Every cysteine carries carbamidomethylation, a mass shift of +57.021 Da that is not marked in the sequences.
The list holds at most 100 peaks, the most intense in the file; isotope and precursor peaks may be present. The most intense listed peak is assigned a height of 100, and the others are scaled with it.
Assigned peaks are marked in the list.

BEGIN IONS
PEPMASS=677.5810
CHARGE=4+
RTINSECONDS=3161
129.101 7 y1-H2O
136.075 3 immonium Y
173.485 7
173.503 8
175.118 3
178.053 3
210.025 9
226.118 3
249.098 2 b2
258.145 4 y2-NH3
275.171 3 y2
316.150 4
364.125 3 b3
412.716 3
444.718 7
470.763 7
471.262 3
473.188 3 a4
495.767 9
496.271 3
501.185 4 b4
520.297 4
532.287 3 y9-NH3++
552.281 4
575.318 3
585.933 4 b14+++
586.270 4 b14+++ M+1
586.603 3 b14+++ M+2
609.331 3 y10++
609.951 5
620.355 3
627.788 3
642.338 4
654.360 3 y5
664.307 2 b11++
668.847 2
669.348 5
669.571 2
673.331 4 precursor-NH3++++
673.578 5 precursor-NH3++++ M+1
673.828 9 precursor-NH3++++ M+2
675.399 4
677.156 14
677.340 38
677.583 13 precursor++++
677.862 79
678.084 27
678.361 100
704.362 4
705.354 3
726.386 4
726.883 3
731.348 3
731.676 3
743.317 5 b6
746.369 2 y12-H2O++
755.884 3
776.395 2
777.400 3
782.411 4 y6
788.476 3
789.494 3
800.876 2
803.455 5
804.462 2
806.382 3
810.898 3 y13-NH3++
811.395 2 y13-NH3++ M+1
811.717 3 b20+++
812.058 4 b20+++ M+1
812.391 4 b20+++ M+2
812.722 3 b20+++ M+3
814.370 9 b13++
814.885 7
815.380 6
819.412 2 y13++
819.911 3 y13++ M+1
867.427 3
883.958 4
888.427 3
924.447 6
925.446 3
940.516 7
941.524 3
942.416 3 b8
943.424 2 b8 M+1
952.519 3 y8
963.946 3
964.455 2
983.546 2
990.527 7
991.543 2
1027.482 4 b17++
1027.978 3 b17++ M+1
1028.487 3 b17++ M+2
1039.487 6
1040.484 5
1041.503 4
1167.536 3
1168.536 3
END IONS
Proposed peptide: (pyro)-QHDHLEAQKQEYHQAVQHLEQK (0.99)
Chemical formula: C117H175N37O38
Monoisotopic mass: 2706.2899 Da
Precursor error: +1.9 ppm
Share of listed intensity explained: 23%
Backbone bonds with an ion: 13 of 21
From protein: Nucleobindin-2 (Nucb2, P81117)
Protein's organism: Mus musculus
Observed mass: 2706.295 Da
Further peaks fit a co-eluting peptide: VSGADGYETEGIR/2 at m/z 677.32, with 175.118 y1; 575.318 y5; 704.362 y6; 867.427 y7; 924.447 y8; 1167.536 y11

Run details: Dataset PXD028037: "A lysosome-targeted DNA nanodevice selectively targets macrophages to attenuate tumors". Taxonomy: Mus musculus. Proteolysis: trypsin. Recorded with HCD fragmentation (instrument: Orbitrap Fusion Lumos).